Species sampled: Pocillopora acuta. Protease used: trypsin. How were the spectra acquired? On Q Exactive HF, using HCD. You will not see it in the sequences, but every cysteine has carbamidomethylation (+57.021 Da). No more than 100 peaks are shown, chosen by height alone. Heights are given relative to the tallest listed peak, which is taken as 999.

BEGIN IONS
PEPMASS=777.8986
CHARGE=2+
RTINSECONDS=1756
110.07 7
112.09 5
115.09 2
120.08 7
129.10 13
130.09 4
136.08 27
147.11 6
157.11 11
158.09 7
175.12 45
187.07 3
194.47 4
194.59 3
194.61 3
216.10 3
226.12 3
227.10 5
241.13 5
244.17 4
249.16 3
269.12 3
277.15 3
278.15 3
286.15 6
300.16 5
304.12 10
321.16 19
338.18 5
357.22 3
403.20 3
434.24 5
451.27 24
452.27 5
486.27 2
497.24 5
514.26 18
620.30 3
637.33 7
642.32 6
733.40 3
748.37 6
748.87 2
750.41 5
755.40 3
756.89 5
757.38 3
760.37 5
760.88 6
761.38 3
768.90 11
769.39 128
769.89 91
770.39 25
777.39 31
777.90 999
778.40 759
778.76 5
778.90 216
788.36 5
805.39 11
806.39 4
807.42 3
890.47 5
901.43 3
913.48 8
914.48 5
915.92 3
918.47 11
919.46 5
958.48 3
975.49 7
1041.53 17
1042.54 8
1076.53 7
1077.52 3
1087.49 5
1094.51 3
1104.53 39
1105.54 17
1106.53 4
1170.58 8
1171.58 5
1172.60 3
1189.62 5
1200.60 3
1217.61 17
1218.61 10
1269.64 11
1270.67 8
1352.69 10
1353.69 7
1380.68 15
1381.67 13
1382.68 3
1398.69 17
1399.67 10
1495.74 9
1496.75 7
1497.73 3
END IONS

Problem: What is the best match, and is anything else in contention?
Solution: {"REVEQYIGELYR": 0.99}

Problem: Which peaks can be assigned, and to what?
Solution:
- 112.09: immonium R-NH3
- 136.08: immonium Y
- 157.11: y1-H2O
- 158.09: y1-NH3
- 175.12: y1
- 187.07: GE internal
- 249.16: YI-CO internal
- 269.12: b2-NH3
- 277.15: YI internal
- 286.15: b2
- 300.16: IGE internal
- 321.16: y2-NH3
- 338.18: y2
- 357.22: a3
- 403.20: b6^2
- 434.24: y3-NH3
- 451.27: y3
- 452.27: y3 isotope
- 486.27: a4
- 497.24: b4-NH3
- 514.26: b4
- 620.30: y5-NH3
- 637.33: y5
- 642.32: b5
- 768.90: prec-H2O^2
- 769.39: prec-NH3^2
- 769.89: prec-NH3^2 isotope
- 770.39: prec-NH3^2 2nd isotope
- 777.39: a6
- 777.90: prec^2
- 778.40: prec^2 isotope
- 778.90: prec^2 2nd isotope
- 788.36: b6-NH3
- 805.39: b6
- 806.39: b6 isotope
- 890.47: a7
- 913.48: y7
- 914.48: y7 isotope
- 918.47: b7
- 975.49: b8
- 1041.53: y8
- 1042.54: y8 isotope
- 1076.53: a9
- 1104.53: b9
- 1105.54: b9 isotope
- 1106.53: b9 2nd isotope
- 1170.58: y9
- 1171.58: y9 isotope
- 1189.62: a10
- 1200.60: b10-NH3
- 1217.61: b10
- 1218.61: b10 isotope
- 1269.64: y10
- 1352.69: a11
- 1353.69: a11 isotope
- 1380.68: b11
- 1381.67: b11 isotope
- 1382.68: b11 2nd isotope
- 1398.69: y11

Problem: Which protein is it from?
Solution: Glycoside hydrolase family 31 N-terminal domain-containing protein (pdam_00018630, A0A3M6UJQ1, Pocillopora damicornis), residues 1082 to 1093 (not unique: other genes encoding it, 4).

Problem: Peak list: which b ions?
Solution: b2, b4, b5, b6, b7, b8, b9, b10 and b11.

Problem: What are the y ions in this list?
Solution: y1, y2, y3, y5, y7, y8, y9, y10 and y11.